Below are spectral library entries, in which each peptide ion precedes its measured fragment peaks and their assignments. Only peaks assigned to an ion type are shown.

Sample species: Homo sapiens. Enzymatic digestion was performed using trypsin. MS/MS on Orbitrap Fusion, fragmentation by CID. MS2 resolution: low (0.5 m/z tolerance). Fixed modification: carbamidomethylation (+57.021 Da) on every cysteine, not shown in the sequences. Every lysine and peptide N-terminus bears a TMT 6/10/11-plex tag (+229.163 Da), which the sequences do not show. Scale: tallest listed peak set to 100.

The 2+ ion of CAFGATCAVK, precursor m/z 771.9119
peak 362.12 17 <a_1>
peak 376.17 90 <y_1>
peak 390.15 63 <b_1>
peak 461.21 44 <b_2>
peak 475.27 37 <y_2>
peak 546.33 27 <y_3>
peak 580.23 19 <a_3>
peak 608.28 76 <b_3>
peak 665.32 28 <b_4>
peak 706.32 41 <y_4>
peak 736.19 61 <b_5>
peak 737.06 14 <b_5+i>
peak 762.87 55 <parent-H2O^2>
peak 807.34 58 <y_5>
peak 837.27 35 <b_6>
peak 838.13 10 <b_6+i>
peak 878.41 19 <y_6>
peak 935.47 92 <y_7>
peak 936.37 13 <y_7+i>
peak 997.31 28 <b_7>
peak 1068.40 40 <b_8>
peak 1082.50 65 <y_8>
peak 1083.32 13 <y_8+i>
peak 1153.57 88 <y_9>
peak 1154.66 19 <y_9+i>
peak 1167.45 100 <b_9>
Estimated probability: 99%

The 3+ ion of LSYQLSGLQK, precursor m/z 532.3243
peak 376.25 39 <y_1>
peak 377.20 5 <y_1+i>
peak 381.29 7 <y_5^2>
peak 417.78 9 <b_5^2>
peak 437.85 3 <y_6^2>
peak 461.31 10 <b_6^2>
peak 480.84 41 <b_7-H2O^2>
peak 487.29 5 <y_2-NH3>
peak 489.84 15 <b_7^2>
peak 504.35 51 <y_2>
peak 505.34 7 <y_2+i>
peak 526.42 44 <parent-H2O^3>
peak 546.40 100 <b_8^2>
peak 610.49 25 <b_9^2>
peak 617.38 7 <y_3>
peak 674.42 8 <y_4>
peak 675.45 2 <y_4+i>
peak 721.35 8 <b_4>
peak 761.41 4 <y_5>
peak 834.44 7 <b_5>
peak 835.44 2 <b_5+i>
peak 921.44 8 <b_6>
peak 922.50 2 <b_6+i>
peak 978.48 22 <b_7>
peak 979.50 8 <b_7+i>
peak 1091.57 4 <b_8>
Estimated probability: 99%